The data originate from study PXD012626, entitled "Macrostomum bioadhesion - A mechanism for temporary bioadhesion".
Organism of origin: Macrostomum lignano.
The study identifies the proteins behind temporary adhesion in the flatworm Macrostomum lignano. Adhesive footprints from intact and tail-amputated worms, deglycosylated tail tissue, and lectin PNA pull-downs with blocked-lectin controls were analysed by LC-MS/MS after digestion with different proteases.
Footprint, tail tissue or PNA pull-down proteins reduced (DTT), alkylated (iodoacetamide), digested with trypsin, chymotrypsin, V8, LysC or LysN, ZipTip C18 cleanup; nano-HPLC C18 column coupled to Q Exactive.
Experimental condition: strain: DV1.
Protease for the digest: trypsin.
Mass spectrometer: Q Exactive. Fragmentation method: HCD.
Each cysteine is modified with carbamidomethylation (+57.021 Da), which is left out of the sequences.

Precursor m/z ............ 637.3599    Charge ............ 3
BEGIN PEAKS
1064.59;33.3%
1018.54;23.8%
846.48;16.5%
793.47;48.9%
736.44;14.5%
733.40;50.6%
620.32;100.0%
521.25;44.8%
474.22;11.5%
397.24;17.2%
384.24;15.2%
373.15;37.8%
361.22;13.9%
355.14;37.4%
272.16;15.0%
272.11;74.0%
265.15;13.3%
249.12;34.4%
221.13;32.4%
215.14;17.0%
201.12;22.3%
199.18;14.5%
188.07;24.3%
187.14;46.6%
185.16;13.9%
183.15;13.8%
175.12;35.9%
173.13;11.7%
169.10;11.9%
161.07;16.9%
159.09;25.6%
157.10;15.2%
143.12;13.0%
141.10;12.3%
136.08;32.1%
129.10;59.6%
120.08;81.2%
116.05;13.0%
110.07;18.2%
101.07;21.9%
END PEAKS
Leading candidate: LNRLPAAGVGDLIVCSVR 0.99
Modifications: only the fixed ones
Formula: C82H144N26O24S
Monoisotopic mass: 1909.0568 Da
Error: +0.6 ppm
Cleavages seen: 10 of 17
Measured neutral mass: 1909.058 Da
Order not fixed by the main ion series: L1-R3, L4-A7, G10-D11, S16-V17
Annotation: y1 at 175.12, y3 at 361.22, b3 at 384.24, b8²⁺ at 397.24, y4 at 521.25, y5 at 620.32, y6 at 733.40, b7 at 736.44, b8 at 793.47, y7 at 846.48, y9 at 1018.54, b11 at 1064.59